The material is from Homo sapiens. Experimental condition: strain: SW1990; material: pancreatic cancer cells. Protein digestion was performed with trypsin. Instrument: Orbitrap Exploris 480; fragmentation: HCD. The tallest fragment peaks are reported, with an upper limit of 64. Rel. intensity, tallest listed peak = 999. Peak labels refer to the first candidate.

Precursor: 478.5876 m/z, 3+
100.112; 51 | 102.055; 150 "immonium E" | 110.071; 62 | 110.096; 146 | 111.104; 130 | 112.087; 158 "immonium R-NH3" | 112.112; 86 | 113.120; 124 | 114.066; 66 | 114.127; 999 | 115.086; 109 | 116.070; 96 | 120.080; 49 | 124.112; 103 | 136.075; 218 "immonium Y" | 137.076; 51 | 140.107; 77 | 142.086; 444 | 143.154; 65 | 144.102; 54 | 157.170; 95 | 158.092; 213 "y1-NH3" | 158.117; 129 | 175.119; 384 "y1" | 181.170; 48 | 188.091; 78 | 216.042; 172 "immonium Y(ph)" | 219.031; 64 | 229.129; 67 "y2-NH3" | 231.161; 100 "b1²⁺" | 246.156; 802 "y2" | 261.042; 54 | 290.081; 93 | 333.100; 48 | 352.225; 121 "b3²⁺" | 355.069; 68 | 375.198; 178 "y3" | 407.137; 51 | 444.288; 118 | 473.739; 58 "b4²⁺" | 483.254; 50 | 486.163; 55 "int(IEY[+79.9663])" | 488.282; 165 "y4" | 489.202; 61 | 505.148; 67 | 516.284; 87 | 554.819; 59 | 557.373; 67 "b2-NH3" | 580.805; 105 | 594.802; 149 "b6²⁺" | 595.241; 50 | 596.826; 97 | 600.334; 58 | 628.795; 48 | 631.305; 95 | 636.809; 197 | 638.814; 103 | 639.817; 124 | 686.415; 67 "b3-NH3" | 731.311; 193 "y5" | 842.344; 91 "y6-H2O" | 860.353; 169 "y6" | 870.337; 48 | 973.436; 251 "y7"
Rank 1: [+304.2071]-RIEY[+79.9663]IEAR (confidence 99%)
Modified residues: a TMTpro tag on the N-terminus and phosphorylation on Y4
Elemental formula: C54[13C]7H102N15[15N]2O20P
Precursor error: +0.7 ppm
Cleavages seen: 7 of 7
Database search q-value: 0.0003
From protein: Protein BRICK1 (BRK1, Q8WUW1)
Precursor neutral mass: 1432.741 Da
Residues whose order the peaks leave open: none